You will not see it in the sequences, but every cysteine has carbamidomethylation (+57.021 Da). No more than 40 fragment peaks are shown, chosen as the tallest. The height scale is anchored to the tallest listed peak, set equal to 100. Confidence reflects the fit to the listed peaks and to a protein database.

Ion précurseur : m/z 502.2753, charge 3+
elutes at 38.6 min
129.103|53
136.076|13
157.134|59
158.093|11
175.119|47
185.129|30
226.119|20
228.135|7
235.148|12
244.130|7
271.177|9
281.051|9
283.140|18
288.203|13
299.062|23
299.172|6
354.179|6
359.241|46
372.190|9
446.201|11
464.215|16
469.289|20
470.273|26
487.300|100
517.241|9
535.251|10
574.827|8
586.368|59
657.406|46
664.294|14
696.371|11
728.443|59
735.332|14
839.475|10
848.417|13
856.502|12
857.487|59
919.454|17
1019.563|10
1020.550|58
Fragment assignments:
- 136.076: immonium Y
- 157.134: a2
- 158.093: y1-NH3
- 175.119: y1
- 185.129: b2
- 228.135: int VQ
- 244.130: int DK
- 271.177: y2-NH3
- 288.203: y2
- 299.172: int AVQ
- 359.241: y3
- 372.190: int AGDK
- 464.215: int GDKY
- 469.289: y4-H2O
- 470.273: y4-NH3
- 487.300: y4
- 574.827: y10²⁺
- 586.368: y5
- 657.406: y6
- 696.371: y13²⁺
- 728.443: y7
- 848.417: b8
- 857.487: y8
- 919.454: b9
- 1020.550: y9
Sequence: LAGDKYQ(deam)AAVQALR, probability 0.99
Modified residues: deamidation on Q7
Molecular formula: C66H109N19O21
Calculated monoisotopic mass: 1503.8045 Da
Mass error: -0.3 ppm
Intensity explained: 77%
Backbone bonds with an ion: 12 of 13
Observed mass: 1503.804 Da

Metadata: Organism: Homo sapiens. The proteins underwent trypsin digestion. Fragmented using HCD.